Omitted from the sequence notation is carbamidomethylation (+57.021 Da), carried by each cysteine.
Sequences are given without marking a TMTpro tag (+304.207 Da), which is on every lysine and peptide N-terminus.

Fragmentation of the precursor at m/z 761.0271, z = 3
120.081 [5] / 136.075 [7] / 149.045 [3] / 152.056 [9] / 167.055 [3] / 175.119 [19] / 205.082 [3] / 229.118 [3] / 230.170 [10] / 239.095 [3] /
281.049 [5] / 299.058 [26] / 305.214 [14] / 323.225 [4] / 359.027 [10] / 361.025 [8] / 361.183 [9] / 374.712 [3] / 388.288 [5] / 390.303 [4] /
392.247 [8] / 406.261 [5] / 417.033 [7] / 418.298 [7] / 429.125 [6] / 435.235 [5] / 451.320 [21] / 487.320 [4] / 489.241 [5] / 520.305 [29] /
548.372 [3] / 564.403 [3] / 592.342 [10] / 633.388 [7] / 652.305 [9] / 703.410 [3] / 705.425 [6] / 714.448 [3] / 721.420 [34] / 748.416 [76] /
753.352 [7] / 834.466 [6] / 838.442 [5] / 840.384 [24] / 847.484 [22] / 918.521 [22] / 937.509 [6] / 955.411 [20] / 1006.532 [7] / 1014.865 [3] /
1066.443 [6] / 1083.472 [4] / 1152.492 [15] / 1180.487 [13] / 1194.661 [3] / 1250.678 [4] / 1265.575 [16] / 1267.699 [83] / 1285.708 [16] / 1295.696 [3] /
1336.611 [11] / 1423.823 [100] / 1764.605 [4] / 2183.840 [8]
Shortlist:
- SQIDVALS[Phospho]QDSTYQGER (confident, 99%)
Modified residues: phosphorylation on S8; Chemical formula: C86[13C]7H151N24[15N]2O38P; Monoisotopic mass: 2280.0596 Da; Mass error: -0.0 ppm; Share of listed intensity explained: 40%; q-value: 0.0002; Measured neutral mass: 2280.059 Da; Residues the ladder does not order: L7-S8, G15-E16
Identified fragments: 136.075: Y immonium, 175.119: y1, 305.214: intact tag, 361.183: y3, 392.247: b1, 489.241: y4, 520.305: b2, 633.388: b3, 652.305: y5, 748.416: b4, 753.352: y6, 840.384: y7, 847.484: b5, 918.521: b6, 955.411: y8, 1066.443: y9-NH3, 1083.472: y9, 1152.492: y10-H3PO4, 1265.575: y11-H3PO4, 1336.611: y12-H3PO4

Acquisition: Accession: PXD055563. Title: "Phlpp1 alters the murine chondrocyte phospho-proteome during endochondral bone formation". The sample derives from Mus musculus. Proteins were digested with trypsin. Mass spectrometer used: Orbitrap Fusion Lumos.